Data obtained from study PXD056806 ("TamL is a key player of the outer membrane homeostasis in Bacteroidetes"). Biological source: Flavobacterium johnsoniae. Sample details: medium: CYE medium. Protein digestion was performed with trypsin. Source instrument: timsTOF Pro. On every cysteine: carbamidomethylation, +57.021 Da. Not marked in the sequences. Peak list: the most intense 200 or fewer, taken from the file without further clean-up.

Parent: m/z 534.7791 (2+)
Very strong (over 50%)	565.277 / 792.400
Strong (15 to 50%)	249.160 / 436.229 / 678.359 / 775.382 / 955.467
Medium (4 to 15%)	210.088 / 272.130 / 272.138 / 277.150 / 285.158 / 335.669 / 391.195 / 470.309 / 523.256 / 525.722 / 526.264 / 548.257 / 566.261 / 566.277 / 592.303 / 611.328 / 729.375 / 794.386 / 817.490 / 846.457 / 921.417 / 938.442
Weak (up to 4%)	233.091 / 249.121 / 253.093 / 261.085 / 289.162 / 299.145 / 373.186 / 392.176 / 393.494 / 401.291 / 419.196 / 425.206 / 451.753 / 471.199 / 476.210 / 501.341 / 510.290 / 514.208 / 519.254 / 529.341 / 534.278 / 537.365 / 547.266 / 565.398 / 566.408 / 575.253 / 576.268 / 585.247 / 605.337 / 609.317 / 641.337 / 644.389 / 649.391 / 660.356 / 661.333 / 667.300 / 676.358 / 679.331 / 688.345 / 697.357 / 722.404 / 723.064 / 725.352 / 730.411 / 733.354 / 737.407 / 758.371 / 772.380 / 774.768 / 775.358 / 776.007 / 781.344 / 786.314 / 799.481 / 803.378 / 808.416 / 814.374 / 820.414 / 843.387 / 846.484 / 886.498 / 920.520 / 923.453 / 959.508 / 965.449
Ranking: {"LYNIEFNR": "99%"}
Mods: none | Calculated mass: 1067.5400 Da | Bond coverage: 6 of 7 | Order taken from the database: N7-R8
Marked peaks:
y2: 289.16
y3: 436.23
y4: 565.28
y5: 678.36
y6: 792.40
y7: 955.47
b2: 277.15
b3: 391.20
y2-NH3: 272.14
y3-NH3: 419.20
y4-H2O: 547.27
y4-NH3: 548.26
y5-H2O: 660.36
y5-NH3: 661.33
y6-NH3: 775.38
y7-NH3: 938.44
b3-H2O: 373.19
a2: 249.16
parent-NH3^2: 526.26
y4 M+1: 566.28